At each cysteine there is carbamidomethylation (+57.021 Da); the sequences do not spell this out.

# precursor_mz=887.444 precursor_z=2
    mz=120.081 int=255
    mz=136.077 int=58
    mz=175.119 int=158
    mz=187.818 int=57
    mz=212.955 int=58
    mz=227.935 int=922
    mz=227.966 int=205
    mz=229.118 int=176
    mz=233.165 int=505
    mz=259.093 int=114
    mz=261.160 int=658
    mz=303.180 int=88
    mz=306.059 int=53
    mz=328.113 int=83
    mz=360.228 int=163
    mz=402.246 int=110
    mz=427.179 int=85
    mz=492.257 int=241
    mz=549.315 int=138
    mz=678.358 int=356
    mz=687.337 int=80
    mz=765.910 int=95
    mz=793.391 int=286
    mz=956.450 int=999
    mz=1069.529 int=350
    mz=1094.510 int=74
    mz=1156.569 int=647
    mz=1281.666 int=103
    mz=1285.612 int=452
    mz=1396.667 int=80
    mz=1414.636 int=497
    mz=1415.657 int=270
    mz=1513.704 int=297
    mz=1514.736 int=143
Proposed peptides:
* LFVEESIYDEFVQR (very high)
Chemical formula: C82H120N18O26
Backbone bonds with an ion: 12 of 13
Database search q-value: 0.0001
Organism: Heterocephalus glaber
Residues whose order the peaks leave open: L1-F2
What each peak is:
956.450: y7+
261.160: b2+
1156.569: y9+
233.165: a2+
1414.636: y11+
1285.612: y10+
678.358: y5+
1069.529: y8+
1513.704: y12+
793.391: y6+
120.081: immonium F
229.118: int. VE
360.228: b3+
175.119: y1+
549.315: y4+
259.093: int. EE
402.246: y3+
303.180: y2+
687.337: b6-H2O+
136.077: immonium Y

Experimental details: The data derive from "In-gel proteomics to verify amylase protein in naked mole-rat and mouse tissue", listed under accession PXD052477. The study covers Mus musculus and Heterocephalus glaber. Conditions of this sample: extract: in-gel tryptic digest. The proteins were cleaved with trypsin. Fragment spectra were generated by HCD and measured on Orbitrap Exploris 480.